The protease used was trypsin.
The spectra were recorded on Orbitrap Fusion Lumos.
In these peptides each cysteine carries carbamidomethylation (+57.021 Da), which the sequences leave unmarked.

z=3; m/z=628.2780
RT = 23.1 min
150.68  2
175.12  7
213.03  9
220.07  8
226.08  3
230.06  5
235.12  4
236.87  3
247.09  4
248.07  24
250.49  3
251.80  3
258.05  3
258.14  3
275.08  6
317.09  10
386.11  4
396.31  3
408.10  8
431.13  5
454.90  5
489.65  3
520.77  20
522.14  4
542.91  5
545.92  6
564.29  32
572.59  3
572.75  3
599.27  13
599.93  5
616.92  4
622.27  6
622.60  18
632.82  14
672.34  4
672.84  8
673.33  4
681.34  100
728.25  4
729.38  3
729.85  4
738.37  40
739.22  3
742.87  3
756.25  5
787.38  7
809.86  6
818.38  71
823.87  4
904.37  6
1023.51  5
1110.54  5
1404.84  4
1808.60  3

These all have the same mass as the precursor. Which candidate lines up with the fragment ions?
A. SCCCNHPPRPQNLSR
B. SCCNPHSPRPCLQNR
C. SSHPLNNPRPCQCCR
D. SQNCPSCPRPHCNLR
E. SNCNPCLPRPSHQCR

Final answer: B, SCCNPHSPRPCLQNR. For the b and y ions, the match counts are 5 for A, 12 for B, 1 for C, 1 for D and 1 for E.

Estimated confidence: 99%
Peak assignments: [(681.34, "y11++"), (818.38, "y13++"), (738.37, "y12++"), (564.29, "y9++"), (248.07, "b2"), (520.77, "y8++"), (622.60, "precursor-NH3+++"), (632.82, "y10++"), (599.27, "y14+++"), (672.84, "y11-NH3++"), (220.07, "a2"), (408.10, "b3"), (787.38, "y6"), (175.12, "y1"), (809.86, "y13-NH3++"), (275.08, "internal CN"), (545.92, "y13+++"), (622.27, "precursor-H2O+++"), (756.25, "b6"), (230.06, "b2-H2O"), (1110.54, "y9-NH3"), (1023.51, "y8-NH3"), (235.12, "internal PH"), (729.85, "y12-NH3++"), (522.14, "b4"), (728.25, "a6"), (672.34, "y11-H2O++"), (247.09, "internal CN-CO"), (739.22, "b6-NH3")]